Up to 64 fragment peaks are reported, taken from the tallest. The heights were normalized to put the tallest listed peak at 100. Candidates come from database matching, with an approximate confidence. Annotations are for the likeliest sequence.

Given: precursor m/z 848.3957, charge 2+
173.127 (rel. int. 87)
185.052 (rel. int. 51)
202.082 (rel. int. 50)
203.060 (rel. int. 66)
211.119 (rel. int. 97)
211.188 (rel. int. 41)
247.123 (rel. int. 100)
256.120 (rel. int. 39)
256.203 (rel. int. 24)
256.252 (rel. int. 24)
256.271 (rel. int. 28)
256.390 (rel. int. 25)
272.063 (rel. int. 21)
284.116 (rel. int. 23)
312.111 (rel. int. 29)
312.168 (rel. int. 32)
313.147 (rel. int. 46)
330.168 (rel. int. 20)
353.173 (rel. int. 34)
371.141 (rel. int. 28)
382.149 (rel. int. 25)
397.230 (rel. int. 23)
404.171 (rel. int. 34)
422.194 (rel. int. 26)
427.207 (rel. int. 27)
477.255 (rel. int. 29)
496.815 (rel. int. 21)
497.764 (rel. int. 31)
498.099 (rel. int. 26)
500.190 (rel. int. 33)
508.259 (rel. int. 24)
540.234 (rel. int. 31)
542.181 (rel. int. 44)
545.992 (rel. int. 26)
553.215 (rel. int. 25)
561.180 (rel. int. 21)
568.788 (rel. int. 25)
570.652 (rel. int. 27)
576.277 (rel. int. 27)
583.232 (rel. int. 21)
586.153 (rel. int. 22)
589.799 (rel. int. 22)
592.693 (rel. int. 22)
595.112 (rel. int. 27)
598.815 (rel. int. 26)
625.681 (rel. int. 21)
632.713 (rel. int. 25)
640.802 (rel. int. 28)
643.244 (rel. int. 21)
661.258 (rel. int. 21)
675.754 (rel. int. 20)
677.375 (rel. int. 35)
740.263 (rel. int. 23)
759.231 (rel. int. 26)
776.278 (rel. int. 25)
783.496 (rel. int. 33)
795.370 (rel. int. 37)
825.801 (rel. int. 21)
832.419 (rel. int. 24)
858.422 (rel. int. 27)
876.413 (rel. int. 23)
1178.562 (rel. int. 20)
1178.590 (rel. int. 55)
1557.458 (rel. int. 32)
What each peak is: {"185.052": "b2-H2O", "477.255": "y5", "500.190": "b5-H2O", "589.799": "y11++", "677.375": "y7", "1178.590": "y11"}
Rank 1: DSVSEPQEFSISGSVK (prob. 0.90)
Modified residues: none; Calculated monoisotopic mass: 1694.7999 Da; Error: -13.6 ppm; Cleavages seen: 3 of 15; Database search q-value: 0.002; Source protein: Apolipoprotein B (APOB, A0A8V0XV56); Organism: Gallus gallus; Order not shown by the fragments: D1-E5, P6-F9, S10-I11, S12-K16

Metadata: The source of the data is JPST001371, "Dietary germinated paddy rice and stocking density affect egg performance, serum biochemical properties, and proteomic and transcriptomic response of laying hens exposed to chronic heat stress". Material from Gallus gallus was analysed. Experimental condition: strain: Hy-line Brown; material: serum; heat stress: chronic cyclic 27-35 °C; method: nanoLC-MS/MS Q-TOF positive mode. Enzymatic digestion was performed using trypsin.